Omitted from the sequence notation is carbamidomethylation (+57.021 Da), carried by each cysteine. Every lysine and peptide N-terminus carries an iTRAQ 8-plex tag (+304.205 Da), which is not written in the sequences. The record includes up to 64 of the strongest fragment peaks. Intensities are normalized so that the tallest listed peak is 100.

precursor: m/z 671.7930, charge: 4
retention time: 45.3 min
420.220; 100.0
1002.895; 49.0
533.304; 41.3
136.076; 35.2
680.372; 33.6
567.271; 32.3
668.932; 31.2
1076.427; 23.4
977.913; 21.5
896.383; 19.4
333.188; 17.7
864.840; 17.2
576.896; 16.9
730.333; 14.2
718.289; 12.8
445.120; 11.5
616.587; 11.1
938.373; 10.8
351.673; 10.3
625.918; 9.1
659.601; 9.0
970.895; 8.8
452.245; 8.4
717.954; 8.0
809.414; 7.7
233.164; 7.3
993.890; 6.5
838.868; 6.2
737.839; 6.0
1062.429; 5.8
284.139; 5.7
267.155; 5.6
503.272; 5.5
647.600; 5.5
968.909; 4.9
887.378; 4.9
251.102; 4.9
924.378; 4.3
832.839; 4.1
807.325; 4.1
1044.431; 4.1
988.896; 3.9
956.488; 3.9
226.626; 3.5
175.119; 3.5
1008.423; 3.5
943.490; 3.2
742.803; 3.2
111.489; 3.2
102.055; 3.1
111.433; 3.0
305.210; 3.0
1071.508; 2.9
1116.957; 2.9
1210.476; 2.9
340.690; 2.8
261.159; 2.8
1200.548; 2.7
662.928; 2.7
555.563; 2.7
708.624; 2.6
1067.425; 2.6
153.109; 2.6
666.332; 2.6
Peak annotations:
175.12,y1
333.19,y3
420.22,y4
533.30,y5
267.16,y5++
680.37,y6
340.69,y6++
809.41,y7
956.49,y8
1071.51,y9
1200.55,y10
737.84,y12++
838.87,y14++
896.38,y15++
977.91,y16++
1116.96,y18++
452.25,b1
567.27,b2
730.33,b3
1008.42,b5
1210.48,b7
742.80,b9++
807.33,b10++
864.84,b11++
576.90,b11+++
938.37,b12++
625.92,b12+++
1002.90,b13++
668.93,b13+++
1076.43,b14++
717.95,b14+++
887.38,y15-H2O++
968.91,y16-H2O++
503.27,b2-CH4SO
666.33,b3-CH4SO
993.89,b13-H2O++
1067.43,b14-H2O++
233.16,FI-CO internal
261.16,FI internal
102.06,E immonium
136.08,Y immonium
305.21,cleaved tag
718.29,b14+++ isotope
Match: M[+15.9949]DYYDSDHHEDFEFISGTR - 99%
Chemical formula: C110[13C]7H162N29[15N]O41S
Monoisotopic mass: 2683.1440 Da
Mass error: -0.4 ppm
Matched intensity: 84%
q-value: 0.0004
Neutral mass: 2683.143 Da
Residues whose order the peaks leave open: S6-D7, G17-T18

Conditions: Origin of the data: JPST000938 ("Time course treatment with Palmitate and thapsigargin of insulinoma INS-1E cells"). Derived from Rattus rattus. Sample conditions: material: INS-1E insulinoma cells; strain: INS-1E. Proteins were cut into peptides with trypsin. Fragmentation: HCD; instrument: LTQ Orbitrap Velos.